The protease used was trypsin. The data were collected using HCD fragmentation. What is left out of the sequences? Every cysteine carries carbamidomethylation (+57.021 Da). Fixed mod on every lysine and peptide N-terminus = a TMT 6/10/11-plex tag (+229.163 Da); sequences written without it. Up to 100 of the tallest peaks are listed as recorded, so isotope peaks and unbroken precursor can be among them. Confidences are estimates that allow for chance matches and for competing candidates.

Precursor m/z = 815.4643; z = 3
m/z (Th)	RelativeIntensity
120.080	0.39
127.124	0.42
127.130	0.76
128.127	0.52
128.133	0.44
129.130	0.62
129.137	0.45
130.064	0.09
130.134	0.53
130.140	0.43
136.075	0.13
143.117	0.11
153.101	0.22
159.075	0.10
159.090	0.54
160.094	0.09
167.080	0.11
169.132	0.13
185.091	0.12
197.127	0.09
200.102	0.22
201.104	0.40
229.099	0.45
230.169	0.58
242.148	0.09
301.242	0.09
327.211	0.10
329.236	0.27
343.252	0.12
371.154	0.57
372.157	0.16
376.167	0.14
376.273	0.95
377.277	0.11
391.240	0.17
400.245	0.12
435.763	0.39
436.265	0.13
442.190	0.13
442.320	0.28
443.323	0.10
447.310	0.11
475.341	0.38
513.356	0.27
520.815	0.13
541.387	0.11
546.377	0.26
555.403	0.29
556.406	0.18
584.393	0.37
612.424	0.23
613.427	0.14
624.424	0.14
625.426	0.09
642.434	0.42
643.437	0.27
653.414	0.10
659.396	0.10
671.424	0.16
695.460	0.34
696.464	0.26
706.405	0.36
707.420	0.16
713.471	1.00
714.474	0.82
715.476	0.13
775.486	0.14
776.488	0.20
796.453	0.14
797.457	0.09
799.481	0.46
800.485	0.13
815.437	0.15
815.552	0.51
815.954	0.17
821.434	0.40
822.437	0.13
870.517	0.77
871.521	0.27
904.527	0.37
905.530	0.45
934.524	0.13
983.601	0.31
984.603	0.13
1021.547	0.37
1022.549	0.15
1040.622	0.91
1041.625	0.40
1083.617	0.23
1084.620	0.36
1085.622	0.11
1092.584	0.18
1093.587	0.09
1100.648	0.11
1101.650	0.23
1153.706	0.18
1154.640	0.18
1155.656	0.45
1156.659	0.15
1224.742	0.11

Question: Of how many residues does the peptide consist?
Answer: It contains 20 residues.

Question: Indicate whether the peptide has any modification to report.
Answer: No reportable modification.

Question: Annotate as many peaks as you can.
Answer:
m/z 376.273: y1 +K
m/z 475.341: y2 +V
m/z 546.377: y3 +A
m/z 706.405: y4 +C
m/z 821.434: y5 +D
m/z 934.524: y6 +L
m/z 1021.547: y7 +S
m/z 1092.584: y8 +A
m/z 343.252: b1 +I
m/z 513.356: b3 +GI
m/z 584.393: b4 +A
m/z 671.424: b5 +S
m/z 799.481: b6 +Q
m/z 870.517: b7 +A
m/z 983.601: b8 +L
m/z 1040.622: b9 +G
m/z 1153.706: b10 +I
m/z 1224.742: b11 +A
m/z 653.414: b5-H2O
m/z 242.148: GIA internal
m/z 230.169: tag ion
m/z 127.124: reporter
m/z 127.130: reporter
m/z 128.127: reporter
m/z 128.133: reporter
m/z 129.130: reporter
m/z 129.137: reporter
m/z 130.134: reporter
m/z 130.140: reporter
m/z 377.277: y1 13C
m/z 800.485: b6 13C
m/z 822.437: y5 13C
m/z 871.521: b7 13C
m/z 984.603: b8 13C
m/z 1022.549: y7 13C
m/z 1041.625: b9 13C
m/z 1093.587: y8 13C

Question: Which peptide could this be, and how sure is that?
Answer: IGIASQALGIAQASLDCAVK - secure

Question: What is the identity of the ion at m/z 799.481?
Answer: m/z 799.481 is labelled b6, which refers to the first 6 residues (IGIASQ), charge 1+.